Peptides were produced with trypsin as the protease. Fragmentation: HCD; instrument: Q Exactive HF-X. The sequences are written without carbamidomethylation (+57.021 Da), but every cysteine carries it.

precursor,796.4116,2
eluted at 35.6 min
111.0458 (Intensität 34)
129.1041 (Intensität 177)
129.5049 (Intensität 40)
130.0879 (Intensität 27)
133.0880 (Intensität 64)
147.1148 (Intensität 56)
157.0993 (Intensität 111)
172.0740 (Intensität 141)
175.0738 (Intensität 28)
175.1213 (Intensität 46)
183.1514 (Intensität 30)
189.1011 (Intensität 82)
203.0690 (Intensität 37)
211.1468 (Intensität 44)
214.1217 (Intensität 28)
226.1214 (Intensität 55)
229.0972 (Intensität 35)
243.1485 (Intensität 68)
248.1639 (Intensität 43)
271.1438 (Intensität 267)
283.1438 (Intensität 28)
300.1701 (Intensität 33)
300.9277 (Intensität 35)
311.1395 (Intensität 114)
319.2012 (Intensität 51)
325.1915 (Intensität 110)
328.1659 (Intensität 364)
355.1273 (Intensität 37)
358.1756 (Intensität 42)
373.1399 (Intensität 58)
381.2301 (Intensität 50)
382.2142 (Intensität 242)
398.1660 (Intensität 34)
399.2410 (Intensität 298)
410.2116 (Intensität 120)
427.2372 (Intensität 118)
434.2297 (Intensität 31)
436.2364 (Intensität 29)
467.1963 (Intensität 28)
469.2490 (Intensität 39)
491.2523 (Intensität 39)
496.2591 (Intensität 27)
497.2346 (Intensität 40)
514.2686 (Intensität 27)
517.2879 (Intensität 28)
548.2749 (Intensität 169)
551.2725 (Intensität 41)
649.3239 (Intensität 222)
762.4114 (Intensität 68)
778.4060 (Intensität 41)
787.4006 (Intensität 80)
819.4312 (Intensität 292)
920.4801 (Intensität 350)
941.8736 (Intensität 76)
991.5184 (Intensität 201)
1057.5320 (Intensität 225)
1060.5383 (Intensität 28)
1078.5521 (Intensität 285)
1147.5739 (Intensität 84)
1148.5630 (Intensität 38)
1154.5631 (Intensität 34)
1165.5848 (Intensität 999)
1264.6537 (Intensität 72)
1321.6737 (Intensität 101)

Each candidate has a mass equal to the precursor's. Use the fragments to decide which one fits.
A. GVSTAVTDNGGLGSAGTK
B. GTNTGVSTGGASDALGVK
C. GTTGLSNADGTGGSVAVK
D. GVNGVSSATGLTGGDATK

Candidate D, GVNGVSSATGLTGGDATK.

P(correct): 0.99
Fragment ions: {"129.1041": "a2", "130.0879": "y1-NH3", "147.1148": "y1", "157.0993": "b2", "172.0740": "int(NG)", "175.0738": "int(SS)", "214.1217": "int(VN)", "243.1485": "a3", "248.1639": "y2", "271.1438": "b3", "300.1701": "a4", "311.1395": "b4-NH3", "319.2012": "y3", "328.1659": "b4", "358.1756": "int(NGVS)", "399.2410": "a5", "427.2372": "b5", "434.2297": "y4", "491.2523": "y5", "496.2591": "y11 2+", "514.2686": "b6", "548.2749": "y6", "649.3239": "y7", "762.4114": "y8", "787.4006": "precursor-H2O 2+", "819.4312": "y9", "920.4801": "y10", "991.5184": "y11", "1060.5383": "y12-H2O", "1078.5521": "y12", "1147.5739": "y13-H2O", "1148.5630": "y13-NH3", "1165.5848": "y13", "1264.6537": "y14", "1321.6737": "y15"}